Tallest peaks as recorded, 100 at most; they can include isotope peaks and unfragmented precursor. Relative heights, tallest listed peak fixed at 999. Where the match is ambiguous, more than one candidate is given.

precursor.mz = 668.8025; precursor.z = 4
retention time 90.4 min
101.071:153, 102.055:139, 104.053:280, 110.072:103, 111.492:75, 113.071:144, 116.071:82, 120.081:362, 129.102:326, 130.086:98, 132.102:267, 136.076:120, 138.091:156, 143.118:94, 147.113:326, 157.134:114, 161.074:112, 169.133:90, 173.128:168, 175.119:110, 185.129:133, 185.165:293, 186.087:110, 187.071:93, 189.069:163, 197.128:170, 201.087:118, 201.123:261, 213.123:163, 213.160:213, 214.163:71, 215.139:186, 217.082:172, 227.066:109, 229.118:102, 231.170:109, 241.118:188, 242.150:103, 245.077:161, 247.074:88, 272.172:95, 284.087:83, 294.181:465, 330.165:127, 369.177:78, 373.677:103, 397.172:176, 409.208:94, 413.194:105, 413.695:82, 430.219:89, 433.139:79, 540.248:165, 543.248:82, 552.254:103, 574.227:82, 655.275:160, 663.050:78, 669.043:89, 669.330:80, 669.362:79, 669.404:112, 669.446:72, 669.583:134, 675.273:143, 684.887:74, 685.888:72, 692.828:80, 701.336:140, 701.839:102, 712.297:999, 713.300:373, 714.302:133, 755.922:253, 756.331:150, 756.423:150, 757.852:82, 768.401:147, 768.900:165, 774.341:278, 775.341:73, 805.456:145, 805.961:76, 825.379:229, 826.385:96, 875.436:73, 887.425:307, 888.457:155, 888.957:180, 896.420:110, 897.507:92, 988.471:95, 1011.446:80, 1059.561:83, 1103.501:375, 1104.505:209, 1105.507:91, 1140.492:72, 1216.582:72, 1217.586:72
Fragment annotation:
m/z 147.11: y1 +K
m/z 294.18: y2 +F
m/z 409.21: y3 +D
m/z 540.25: y4 +M
m/z 655.28: y5 +D
m/z 712.30: y6 +G
m/z 825.38: y7 +L
m/z 413.19: y7^2+
m/z 896.42: y8 +A
m/z 1011.45: y9 +D
m/z 1140.49: y10 +E
m/z 574.23: b5
m/z 675.27: b6 +T
m/z 774.34: b7 +V
m/z 887.43: b8 +L
m/z 988.47: b9 +T
m/z 1103.50: b10 +D
m/z 552.25: b10^2+
m/z 1216.58: b11 +I
m/z 701.34: b13^2+ +QG
m/z 129.10: y1-H2O
m/z 130.09: y1-NH3
m/z 756.33: b7-H2O
m/z 543.25: b10-H2O^2+
m/z 692.83: b13-NH3^2+
m/z 757.85: b14-H2O^2+
m/z 157.13: int(AL-CO)
m/z 161.07: int(GM-CO)
m/z 173.13: int(TV-CO)
m/z 185.13: int(AL)
m/z 185.17: int(VL-CO)
m/z 186.09: int(QG)
m/z 187.07: int(GE)
m/z 189.07: int(GM)
m/z 197.13: int(LT-H2O)
m/z 201.12: int(TV)
m/z 213.16: int(VL)
m/z 215.14: int(LT)
m/z 217.08: int(TD)
m/z 227.07: int(ED-H2O)
m/z 229.12: int(DI)
m/z 242.15: int(IQ)
m/z 245.08: int(ED)
m/z 247.07: int(DM)
m/z 330.17: int(LTD)
m/z 433.14: int(GMED)
m/z 101.07: Imm-Q
m/z 102.06: Imm-E
m/z 104.05: Imm-M
m/z 110.07: Imm-H
m/z 120.08: Imm-F
m/z 136.08: Imm-Y
m/z 214.16: int(VL) isotope
m/z 413.70: y7^2+ isotope
m/z 701.84: b13^2+ isotope
m/z 713.30: y6 isotope
m/z 714.30: y6 2nd isotope
m/z 775.34: b7 isotope
m/z 826.39: y7 isotope
m/z 1104.51: b10 isotope
m/z 1105.51: b10 2nd isotope
m/z 1217.59: b11 isotope
Best hit: SGEHYTVLTDIQGMEDALGDMDFK (0.99)
Modifications: none; Backbone bonds with an ion: 18 of 23; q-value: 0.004

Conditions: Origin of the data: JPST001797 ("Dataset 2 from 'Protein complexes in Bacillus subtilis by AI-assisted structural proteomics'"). Source organism: Bacillus subtilis subsp. subtilis str. 168. Digestion of the proteins employed trypsin. The spectra were recorded on Q Exactive HF.